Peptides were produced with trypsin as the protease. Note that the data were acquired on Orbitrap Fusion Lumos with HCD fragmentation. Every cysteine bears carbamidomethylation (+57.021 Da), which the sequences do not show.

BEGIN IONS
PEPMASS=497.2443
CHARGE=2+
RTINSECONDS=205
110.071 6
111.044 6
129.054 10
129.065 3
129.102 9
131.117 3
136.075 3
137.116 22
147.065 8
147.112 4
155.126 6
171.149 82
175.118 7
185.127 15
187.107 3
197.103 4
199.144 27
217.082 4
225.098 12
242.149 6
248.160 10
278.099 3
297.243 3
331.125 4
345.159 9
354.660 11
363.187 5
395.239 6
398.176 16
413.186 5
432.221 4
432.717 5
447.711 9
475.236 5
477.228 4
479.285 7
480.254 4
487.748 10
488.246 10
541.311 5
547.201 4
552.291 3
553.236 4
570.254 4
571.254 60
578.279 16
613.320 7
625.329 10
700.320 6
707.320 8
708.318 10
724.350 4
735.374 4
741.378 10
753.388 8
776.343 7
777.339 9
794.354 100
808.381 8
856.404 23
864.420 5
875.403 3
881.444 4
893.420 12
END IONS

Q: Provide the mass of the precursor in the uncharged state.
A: From (m/z − 1.00728) × 2 we get 992.474 Da.

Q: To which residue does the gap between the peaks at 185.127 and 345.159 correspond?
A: Here the gap is 160.032, a match for cysteine (C) with carbamidomethylation with its residue mass of 160.031.

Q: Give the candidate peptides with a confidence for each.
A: VVSHPECR[Label:13C(6)15N(4)] 99%

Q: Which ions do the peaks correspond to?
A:
m/z 171.15: a2
m/z 571.25: y4
m/z 199.14: b2
m/z 398.18: y6^2+
m/z 185.13: y1
m/z 354.66: y5^2+
m/z 708.32: y5
m/z 777.34: y6-H2O
m/z 345.16: y2
m/z 447.71: y7^2+
m/z 110.07: immonium H

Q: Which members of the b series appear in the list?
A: b2.